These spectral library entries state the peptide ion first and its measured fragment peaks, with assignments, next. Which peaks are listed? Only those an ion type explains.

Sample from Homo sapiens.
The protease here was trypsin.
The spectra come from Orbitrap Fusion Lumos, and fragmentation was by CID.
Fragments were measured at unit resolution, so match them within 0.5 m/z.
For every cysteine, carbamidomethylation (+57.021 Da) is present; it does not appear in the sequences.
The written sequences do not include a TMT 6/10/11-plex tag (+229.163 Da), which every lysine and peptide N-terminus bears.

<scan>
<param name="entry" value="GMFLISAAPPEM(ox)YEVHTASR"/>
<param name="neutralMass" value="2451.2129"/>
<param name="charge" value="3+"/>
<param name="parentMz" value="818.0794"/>
<MZ>396.17 430.72 434.24 466.31 565.29 571.27 670.35 678.35 707.98 716.90 752.49 791.38 860.52 878.51 931.49 949.53 950.45 962.47 1010.10 1020.54 1021.54 1335.55 1336.61 1432.58 1433.56</MZ>
<RelativeIntensity>2 10 1 9 5 3 2 12 4 100 7 6 4 3 2 8 1 2 2 54 9 7 2 18 4</RelativeIntensity>
<assignment>"b5++" "b6-H2O++" "y4" "b7-H2O++" "b3" "y5" "y6" "b4" "y12-H2O++" "y12++" "y13++" "b5" "b6-H2O" "b6" "b7-H2O" "b7" "b7 13C" "y8" "b16++" "b8" "b8 13C" "y11" "y11 13C" "y12" "y12 13C"</assignment>
</scan>
Confidence: 99%

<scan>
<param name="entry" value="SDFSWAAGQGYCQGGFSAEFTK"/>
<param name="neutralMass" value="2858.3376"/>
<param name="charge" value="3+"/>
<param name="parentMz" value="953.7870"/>
<MZ>376.29 477.27 618.95 624.37 625.36 651.02 730.85 753.42 754.47 824.37 825.37 841.09 852.29 853.48 873.19 901.86 911.50 912.44 923.41 924.43 969.01 974.84 994.40 995.52 1004.87 1018.75 1051.56 1115.53 1118.50 1172.55 1173.60 1179.53 1180.44 1192.37 1399.61 1460.67 1461.62</MZ>
<RelativeIntensity>34 43 17 79 20 14 29 59 25 49 24 33 36 25 34 14 69 40 68 39 19 23 100 54 31 27 14 21 21 40 22 73 52 65 27 19 16</RelativeIntensity>
<assignment>"y1" "y2" "b10++" "y3" "y3 13C" "y10++" "y11++" "y4" "y4 13C" "y5" "y5 13C" "y13++" "b5" "b5 13C" "b14++" "b15++" "y6" "y6 13C" "b6" "b6 13C" "y16++" "b16++" "b7" "b7 13C" "y17++" "b17++" "b8" "y8" "b19++" "y9" "y9 13C" "b9" "b9 13C" "b20++" "b11" "y11" "y11 13C"</assignment>
</scan>
Confidence: 99%